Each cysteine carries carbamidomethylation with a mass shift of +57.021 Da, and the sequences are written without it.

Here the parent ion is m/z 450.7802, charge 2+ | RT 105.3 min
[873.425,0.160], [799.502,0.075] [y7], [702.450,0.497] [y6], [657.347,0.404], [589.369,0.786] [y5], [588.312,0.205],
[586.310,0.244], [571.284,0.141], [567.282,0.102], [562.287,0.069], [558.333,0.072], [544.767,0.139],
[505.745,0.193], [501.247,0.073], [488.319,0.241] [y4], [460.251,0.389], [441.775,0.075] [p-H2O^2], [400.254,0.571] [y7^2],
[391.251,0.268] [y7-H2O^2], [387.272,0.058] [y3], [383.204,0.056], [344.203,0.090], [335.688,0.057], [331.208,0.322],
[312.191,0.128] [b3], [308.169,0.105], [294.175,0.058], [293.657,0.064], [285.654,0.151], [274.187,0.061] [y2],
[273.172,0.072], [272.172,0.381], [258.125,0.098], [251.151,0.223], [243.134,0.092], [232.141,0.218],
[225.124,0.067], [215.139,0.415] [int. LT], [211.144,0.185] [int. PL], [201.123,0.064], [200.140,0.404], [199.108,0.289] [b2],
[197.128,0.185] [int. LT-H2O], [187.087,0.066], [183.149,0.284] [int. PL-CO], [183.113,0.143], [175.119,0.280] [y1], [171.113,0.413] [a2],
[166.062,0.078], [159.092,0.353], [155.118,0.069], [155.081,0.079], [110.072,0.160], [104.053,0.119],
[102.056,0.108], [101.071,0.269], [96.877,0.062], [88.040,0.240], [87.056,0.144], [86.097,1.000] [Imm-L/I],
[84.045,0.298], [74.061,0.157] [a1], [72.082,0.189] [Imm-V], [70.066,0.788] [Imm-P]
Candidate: TPLTTIVR, 99%
Modified residues: none; Precursor error: +2.0 ppm; Share of listed intensity explained: 50%; Bonds covered: 7 of 7; Observed mass: 899.546 Da; Peptide ends: one end was not made by the enzyme; Order not fixed by the main ion series: none

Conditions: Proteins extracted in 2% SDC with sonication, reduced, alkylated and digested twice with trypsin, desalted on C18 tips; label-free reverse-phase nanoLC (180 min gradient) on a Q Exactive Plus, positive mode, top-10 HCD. Sample details: organism: Synechococcus; treatment: cyanophage infection. Proteins were subjected to digestion with trypsin. Ion dissociation was performed by HCD.